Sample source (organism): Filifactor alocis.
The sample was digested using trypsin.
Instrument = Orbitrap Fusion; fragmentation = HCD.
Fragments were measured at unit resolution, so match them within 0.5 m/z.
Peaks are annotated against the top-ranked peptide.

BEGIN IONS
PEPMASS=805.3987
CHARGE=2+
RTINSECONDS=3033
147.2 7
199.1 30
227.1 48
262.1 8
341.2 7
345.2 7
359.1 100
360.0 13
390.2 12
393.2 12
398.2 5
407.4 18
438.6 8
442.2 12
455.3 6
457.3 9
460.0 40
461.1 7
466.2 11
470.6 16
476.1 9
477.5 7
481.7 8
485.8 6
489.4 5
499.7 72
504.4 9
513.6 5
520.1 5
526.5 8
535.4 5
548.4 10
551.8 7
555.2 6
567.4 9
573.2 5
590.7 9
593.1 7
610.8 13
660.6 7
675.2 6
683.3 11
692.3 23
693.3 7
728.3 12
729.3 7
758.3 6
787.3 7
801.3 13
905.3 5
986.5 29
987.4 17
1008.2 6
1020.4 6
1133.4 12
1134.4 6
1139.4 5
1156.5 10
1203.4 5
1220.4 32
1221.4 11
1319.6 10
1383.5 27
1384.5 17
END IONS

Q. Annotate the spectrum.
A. y1 at 147.2, y2 at 262.1, y3 at 359.1, y4 at 460.0, y5 at 573.2, y7 at 801.3, y9 at 986.5, y10 at 1133.4, y10++ at 567.4, y11 at 1220.4, y11++ at 610.8, y12 at 1383.5, y12++ at 692.3, b2 at 227.1, b3 at 390.2, y3-H2O at 341.2, y4-H2O at 442.2, y5-H2O at 555.2, y11-NH3 at 1203.4, y12-H2O++ at 683.3, b8-H2O at 905.3, b9-NH3 at 1020.4, a2 at 199.1, y3 isotope at 360.0, y4 isotope at 461.1, y9 isotope at 987.4, y10 isotope at 1134.4, y11 isotope at 1221.4, y12 isotope at 1384.5

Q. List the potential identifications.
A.
1. ILYSM[Oxidation]GQNNLTPDK, probability 99%

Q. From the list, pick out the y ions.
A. y1, y2, y3, y4, y5, y7, y9, y10, y11 and y12.